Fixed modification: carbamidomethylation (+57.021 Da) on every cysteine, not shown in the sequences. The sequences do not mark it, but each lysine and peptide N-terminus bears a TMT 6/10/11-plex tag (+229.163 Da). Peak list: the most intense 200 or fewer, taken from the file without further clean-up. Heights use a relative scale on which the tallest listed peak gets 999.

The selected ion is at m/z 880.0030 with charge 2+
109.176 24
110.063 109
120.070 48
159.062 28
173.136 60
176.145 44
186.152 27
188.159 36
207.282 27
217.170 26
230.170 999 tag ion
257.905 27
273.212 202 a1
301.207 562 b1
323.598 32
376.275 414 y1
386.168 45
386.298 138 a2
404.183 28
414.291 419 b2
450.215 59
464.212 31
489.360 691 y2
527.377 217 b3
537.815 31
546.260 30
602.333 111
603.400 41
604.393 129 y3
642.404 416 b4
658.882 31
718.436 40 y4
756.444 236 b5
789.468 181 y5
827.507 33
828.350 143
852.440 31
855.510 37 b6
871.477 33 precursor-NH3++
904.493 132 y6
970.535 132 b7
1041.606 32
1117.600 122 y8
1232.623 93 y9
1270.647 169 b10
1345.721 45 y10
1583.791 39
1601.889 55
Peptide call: ALLDNVDANDLK
Certainty: confident, 99%
Formula: C71[13C]8H133N17[15N]2O25 | Precursor mass error: -0.8 ppm | Matched intensity: 81% | Protein match: Ral GTPase-activating protein subunit alpha-2 (RALGAPA2, Q2PPJ7) | Position in protein: 33-44 | Organism: Homo sapiens | Order taken from the database: none

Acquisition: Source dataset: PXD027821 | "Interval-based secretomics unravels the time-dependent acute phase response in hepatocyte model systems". The material is from Homo sapiens. Sample conditions: material: secretome (cell culture supernatant). Proteolysis was carried out with trypsin. Spectra were acquired on Q Exactive.